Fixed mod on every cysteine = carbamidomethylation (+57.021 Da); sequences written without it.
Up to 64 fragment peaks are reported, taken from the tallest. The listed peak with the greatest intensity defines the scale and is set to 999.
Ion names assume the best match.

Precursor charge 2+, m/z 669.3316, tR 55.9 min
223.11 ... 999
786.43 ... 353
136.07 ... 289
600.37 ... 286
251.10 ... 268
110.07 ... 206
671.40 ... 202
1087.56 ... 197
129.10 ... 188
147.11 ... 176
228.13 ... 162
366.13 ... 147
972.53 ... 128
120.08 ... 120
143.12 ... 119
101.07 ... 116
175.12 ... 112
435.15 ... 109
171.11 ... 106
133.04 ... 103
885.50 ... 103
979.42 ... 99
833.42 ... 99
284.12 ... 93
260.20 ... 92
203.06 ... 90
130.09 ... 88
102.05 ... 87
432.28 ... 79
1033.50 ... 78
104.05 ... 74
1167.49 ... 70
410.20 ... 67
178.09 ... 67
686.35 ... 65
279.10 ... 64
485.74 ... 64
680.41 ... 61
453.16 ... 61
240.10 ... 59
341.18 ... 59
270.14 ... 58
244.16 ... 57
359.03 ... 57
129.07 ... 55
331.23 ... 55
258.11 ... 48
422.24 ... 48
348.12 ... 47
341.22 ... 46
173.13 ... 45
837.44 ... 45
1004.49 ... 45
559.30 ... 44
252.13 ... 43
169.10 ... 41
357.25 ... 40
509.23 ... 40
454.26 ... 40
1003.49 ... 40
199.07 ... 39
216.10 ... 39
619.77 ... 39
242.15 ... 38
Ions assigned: a2 (223.11) | y8 (786.43) | immonium Y (136.07) | y6 (600.37) | b2 (251.10) | y7 (671.40) | y11 (1087.56) | y1-18 (129.10) | y1 (147.11) | b3 (366.13) | y10 (972.53) | b4-18 (435.15) | y9 (885.50) | internal DAP (284.12) | y2 (260.20) | internal DS (203.06) | y1-17 (130.09) | y4 (432.28) | internal YD (279.10) | b4 (453.16) | internal APAT (341.18) | internal PAT (270.14) | y3 (331.23) | b3-18 (348.12) | internal PAT-18 (252.13) | internal AP (169.10) | internal PATAL (454.26)
Likeliest peptide: SYDSVDAPATALK
Assignment confidence: near certain
Theoretical neutral mass: 1336.6511 Da
Precursor mass error: -1.8 ppm
Share of listed intensity explained: 62%
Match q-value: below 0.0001
Neutral mass: 1336.649 Da

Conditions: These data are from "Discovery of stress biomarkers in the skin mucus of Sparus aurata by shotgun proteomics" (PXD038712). The sample comes from Sparus aurata. The protease here was trypsin. MS used: Q Exactive.